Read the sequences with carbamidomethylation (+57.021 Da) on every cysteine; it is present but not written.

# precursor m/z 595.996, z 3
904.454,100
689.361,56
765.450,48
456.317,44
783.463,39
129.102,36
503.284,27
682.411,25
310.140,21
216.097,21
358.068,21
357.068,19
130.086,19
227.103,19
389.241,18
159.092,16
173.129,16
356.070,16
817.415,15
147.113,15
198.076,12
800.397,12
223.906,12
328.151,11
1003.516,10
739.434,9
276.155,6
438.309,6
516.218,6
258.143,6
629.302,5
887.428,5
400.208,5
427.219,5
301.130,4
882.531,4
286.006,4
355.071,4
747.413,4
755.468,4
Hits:
1) KLTIPETVSQWNLEK [confident, 99%]
Modifications: none; Share of listed intensity explained: 84%; Bonds covered: 10 of 14; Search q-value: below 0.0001; Precursor neutral mass: 1784.966 Da; Order not fixed by the main ion series: K1-I4, P5-E6
Identified fragments: y1 at 147.113, y2 at 276.155, y3 at 389.241, y4 at 503.284, y5 at 689.361, y6 at 817.415, y7 at 904.454, y8 at 1003.516, b4 at 456.317, b6 at 682.411, b7 at 783.463, b8 at 882.531, y1-H2O at 129.102, y1-NH3 at 130.086, y2-H2O at 258.143, y6-NH3 at 800.397, y6-H2O++ at 400.208, y7-NH3 at 887.428, b4-H2O at 438.309, b7-H2O at 765.450, b13-NH3++ at 747.413, a7 at 755.468, int(SQ) at 216.097, int(PE) at 227.103, int(WN) at 301.130, int(PET-H2O) at 310.140, int(PET) at 328.151, int(PETV) at 427.219, int(SQWN) at 516.218, imm. W at 159.092

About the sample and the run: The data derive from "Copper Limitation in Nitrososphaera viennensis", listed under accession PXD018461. Source species: Nitrososphaera viennensis EN76. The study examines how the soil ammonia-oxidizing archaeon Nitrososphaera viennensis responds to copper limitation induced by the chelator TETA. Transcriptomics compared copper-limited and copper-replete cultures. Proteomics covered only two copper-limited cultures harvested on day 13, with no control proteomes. Sample details: strain: EN76; material: cells; treatment: copper limitation (TETA chelator); time: 13 days; extract: TRIzol protein extract. Protein cleavage by trypsin. The data come from Q Exactive Plus. Fragment peaks have been charge-reduced to 1+ wherever their charge could be determined.